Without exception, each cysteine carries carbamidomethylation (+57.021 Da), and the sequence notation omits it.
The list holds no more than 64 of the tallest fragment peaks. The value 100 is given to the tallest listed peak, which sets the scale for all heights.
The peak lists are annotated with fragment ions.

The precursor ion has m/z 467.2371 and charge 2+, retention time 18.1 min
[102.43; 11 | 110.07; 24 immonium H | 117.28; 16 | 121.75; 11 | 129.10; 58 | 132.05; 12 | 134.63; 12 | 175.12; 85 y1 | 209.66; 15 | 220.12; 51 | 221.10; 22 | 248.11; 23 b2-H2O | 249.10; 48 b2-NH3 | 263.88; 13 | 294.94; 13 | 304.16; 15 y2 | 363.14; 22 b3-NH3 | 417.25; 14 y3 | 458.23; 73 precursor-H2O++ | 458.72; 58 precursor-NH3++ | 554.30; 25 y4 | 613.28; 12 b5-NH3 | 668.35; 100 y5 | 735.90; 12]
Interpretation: QHNHLER (99%)
Calculated monoisotopic mass: 932.4577 Da
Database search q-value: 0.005
Taxon: Homo sapiens
Measured neutral mass: 932.460 Da
Stretches of unproven order: Q1-H2

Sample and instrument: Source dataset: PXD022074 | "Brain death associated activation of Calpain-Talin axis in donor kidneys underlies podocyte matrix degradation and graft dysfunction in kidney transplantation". The sample was obtained from Homo sapiens. The sample: run type: fraction series; material: kidney cortex biopsy, pooled; fraction: gel slice 08. Proteolytic enzyme: trypsin. Data were collected on Q Exactive HF.